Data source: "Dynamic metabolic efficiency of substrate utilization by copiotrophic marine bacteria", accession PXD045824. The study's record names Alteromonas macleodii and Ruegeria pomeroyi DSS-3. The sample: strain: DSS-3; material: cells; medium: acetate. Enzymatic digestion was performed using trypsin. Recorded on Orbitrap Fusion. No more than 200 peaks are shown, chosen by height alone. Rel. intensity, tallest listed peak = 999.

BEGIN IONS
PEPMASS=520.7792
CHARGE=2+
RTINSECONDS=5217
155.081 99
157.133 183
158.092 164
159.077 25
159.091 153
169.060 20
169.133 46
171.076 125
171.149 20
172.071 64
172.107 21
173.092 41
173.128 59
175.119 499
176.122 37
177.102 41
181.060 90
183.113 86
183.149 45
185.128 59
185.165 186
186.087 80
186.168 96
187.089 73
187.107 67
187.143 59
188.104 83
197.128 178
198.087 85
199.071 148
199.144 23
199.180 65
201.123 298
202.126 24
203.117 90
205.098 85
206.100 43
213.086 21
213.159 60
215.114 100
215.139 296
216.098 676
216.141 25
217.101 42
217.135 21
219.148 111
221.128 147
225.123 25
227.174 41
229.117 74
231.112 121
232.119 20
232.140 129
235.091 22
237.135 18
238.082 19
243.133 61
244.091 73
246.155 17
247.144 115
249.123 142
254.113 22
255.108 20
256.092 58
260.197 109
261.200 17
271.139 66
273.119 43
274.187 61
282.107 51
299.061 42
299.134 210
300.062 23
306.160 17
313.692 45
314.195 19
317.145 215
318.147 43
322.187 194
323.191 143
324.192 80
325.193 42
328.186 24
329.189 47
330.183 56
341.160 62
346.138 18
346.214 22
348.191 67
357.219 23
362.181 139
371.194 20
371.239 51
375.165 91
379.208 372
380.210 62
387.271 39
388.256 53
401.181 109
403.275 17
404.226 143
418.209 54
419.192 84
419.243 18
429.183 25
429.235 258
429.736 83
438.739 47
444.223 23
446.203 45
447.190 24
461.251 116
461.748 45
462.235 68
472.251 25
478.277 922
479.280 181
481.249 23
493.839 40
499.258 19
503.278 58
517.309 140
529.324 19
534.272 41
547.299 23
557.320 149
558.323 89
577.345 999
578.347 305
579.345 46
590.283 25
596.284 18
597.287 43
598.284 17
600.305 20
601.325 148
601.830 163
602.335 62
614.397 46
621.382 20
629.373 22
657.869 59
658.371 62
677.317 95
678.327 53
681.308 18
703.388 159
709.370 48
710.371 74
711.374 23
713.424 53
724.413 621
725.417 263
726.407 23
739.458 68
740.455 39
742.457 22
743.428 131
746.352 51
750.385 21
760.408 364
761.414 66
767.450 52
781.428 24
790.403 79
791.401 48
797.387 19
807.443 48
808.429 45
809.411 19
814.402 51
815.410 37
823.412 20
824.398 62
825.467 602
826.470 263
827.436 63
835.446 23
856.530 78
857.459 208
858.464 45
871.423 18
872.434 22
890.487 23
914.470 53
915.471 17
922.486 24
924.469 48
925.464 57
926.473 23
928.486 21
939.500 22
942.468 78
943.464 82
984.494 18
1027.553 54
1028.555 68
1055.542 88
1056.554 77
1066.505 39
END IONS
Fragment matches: 175.119 y1; 232.140 y2; 379.208 y3; 478.277 y4; 577.345 y5; 724.413 y6; 825.467 y7; 939.500 y8; 216.098 b2; 317.145 b3; 809.411 b7; 158.092 y1-NH3; 215.114 y2-NH3; 362.181 y3-NH3; 461.251 y4-NH3; 807.443 y7-H2O; 808.429 y7-NH3; 404.226 y7-H2O++; 198.087 b2-H2O; 199.071 b2-NH3; 299.134 b3-H2O; 446.203 b4-H2O; 447.190 b4-NH3; 188.104 a2; 781.428 a7; 171.149 int(VV-CO); 177.102 int(FG-CO); 199.144 int(VV); 205.098 int(FG); 219.148 int(FV-CO); 221.128 int(TF-CO); 231.112 int(TF-H2O); 247.144 int(FV); 249.123 int(TF); 330.183 int(TFV-H2O); 346.214 int(FVV); 348.191 int(TFV); 462.235 int(NTFV); 176.122 y1 iso1; 217.101 b2 iso1; 232.119 int(TF-H2O) iso1; 318.147 b3 iso1; 380.210 y3 iso1; 479.280 y4 iso1; 578.347 y5 iso1; 579.345 y5 iso2; 725.417 y6 iso1; 826.470 y7 iso1
Suggested sequence: TNTFVVFGR
Reliability: very strong, 99%
Mods: none | Calculated mass: 1039.5451 Da | Protein match: Transcriptional regulator, AsnC family (SPO0233, Q5LX25) | Location: 129-137 | Organism: Ruegeria pomeroyi | Order not shown by the fragments: none